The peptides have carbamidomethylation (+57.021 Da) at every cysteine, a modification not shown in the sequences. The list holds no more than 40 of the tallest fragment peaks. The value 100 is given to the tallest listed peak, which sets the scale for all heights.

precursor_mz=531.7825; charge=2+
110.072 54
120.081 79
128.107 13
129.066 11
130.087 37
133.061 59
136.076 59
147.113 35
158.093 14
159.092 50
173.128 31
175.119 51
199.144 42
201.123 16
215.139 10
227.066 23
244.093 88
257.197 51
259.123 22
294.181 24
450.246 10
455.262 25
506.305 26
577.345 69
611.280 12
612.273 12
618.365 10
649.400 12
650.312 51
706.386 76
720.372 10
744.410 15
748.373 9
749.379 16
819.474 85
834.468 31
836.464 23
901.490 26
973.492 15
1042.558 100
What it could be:
  DQLEAFALR: near certain
Chemical formula: C47H75N13O15
Precursor error: -0.1 ppm
Intensity explained: 36%
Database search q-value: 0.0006
Protein match: Dynein regulatory complex subunit 4 (Gas8, Q8MT08)
Protein positions: 29-37
Protein's organism: Drosophila melanogaster
Order not shown by the fragments: D1-Q2, F6-L8
Fragment annotation: 175.119 (y1) | 506.305 (y4) | 577.345 (y5) | 706.386 (y6) | 819.474 (y7) | 244.093 (b2) | 158.093 (y1-NH3) | 227.066 (b2-NH3) | 120.081 (imm(F))

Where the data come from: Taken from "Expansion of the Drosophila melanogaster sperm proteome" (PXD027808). The material is from Drosophila melanogaster. The sample: strain: w1118; material: sperm from seminal vesicles; time: 7 days old; medium: cornmeal medium. The enzyme used for digestion was trypsin. Tandem mass spectra were obtained on Q Exactive.